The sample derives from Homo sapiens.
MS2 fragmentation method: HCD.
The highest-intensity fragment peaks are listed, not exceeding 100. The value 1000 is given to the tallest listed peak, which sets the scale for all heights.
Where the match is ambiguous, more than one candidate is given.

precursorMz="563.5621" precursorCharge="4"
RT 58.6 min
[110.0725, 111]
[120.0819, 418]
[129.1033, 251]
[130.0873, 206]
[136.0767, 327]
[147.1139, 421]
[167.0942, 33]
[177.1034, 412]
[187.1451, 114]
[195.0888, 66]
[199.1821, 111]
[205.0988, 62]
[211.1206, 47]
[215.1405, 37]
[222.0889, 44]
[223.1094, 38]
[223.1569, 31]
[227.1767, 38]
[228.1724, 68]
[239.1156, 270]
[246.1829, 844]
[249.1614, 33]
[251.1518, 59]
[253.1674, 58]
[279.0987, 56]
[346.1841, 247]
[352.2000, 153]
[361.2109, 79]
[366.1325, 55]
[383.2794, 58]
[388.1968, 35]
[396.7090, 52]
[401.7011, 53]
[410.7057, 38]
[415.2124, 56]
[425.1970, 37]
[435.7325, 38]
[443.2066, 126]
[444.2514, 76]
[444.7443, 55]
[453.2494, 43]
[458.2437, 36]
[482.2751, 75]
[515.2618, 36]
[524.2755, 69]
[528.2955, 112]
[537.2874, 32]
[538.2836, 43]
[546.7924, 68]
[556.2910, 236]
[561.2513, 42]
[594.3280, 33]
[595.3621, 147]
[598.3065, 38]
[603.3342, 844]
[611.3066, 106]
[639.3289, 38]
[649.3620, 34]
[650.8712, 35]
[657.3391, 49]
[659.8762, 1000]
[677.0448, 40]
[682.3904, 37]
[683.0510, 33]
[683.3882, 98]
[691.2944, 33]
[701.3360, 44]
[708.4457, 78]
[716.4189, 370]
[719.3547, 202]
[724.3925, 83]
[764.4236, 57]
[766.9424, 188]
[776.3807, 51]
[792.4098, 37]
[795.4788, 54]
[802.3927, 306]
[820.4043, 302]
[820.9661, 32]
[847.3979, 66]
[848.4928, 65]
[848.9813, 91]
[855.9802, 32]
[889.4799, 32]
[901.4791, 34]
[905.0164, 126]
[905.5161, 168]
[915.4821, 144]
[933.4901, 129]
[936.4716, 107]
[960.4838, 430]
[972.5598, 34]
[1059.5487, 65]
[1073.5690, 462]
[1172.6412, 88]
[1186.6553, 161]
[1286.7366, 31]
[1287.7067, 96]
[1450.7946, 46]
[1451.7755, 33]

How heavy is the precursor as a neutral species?
The calculation (m/z − 1.00728) × 4 returns 2250.219 Da.

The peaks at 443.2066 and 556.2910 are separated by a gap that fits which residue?
The separation is 113.0844, consistent with leucine or isoleucine (L/I) at residue mass 113.0841.

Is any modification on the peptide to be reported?
No reportable modification.

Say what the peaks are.
y1 (147.1139), y2 (246.1829), y3 (361.2109), y4 (524.2755), y5 (611.3066), y6 (724.3925), y8 (936.4716), y9++ (546.7924), y10++ (603.3342), y11++ (659.8762), y12++ (716.4189), y13++ (766.9424), y15++ (905.0164), y16+++ (649.3620), y17+++ (683.0510), b2 (205.0988), b4 (443.2066), b5 (556.2910), b6 (719.3547), b7 (820.4043), b7++ (410.7057), b8 (933.4901), b13++ (764.4236), b14++ (820.9661), y1-H2O (129.1033), y1-NH3 (130.0873), y2-H2O (228.1724), y10-H2O++ (594.3280), y11-H2O++ (650.8712), b4-H2O (425.1970), b5-H2O (538.2836), b7-H2O (802.3927), b7-H2O++ (401.7011), b8-H2O (915.4821), b8-H2O++ (458.2437), a2 (177.1034), a4 (415.2124), a5 (528.2955), a7 (792.4098), int TL-CO (187.1451), int LI-CO (199.1821), int TH-CO (211.1206), int TL (215.1405), int HL-CO (223.1569), int LI (227.1767), int TH (239.1156), int HL (251.1518), int YD (279.0987), int THL (352.2000), int SYD (366.1325), int ILR (383.2794), int LRPD (482.2751), int THLY (515.2618), int PDLSYD (691.2944), Imm-H (110.0725), Imm-F (120.0819), Imm-Y (136.0767), y15++ isotope (905.5161)

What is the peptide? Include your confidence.
1. GFTHLYTLILRPDLSYDVK 0.99